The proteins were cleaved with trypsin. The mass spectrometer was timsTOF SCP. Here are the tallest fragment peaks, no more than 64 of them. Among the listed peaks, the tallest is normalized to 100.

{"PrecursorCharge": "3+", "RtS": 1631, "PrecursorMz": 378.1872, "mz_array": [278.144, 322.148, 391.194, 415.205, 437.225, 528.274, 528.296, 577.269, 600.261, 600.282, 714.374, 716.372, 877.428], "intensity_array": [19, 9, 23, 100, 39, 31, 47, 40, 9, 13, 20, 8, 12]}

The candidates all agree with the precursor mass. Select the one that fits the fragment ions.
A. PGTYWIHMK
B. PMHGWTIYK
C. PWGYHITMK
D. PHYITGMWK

A, PGTYWIHMK. Matching the b and y ions to the spectrum gives 4 for A, 0 for B, 0 for C and 0 for D.

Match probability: 99%
Identified fragments:
ion	m/z
y3	415.21
y4	528.30
y5	714.37
y6	877.43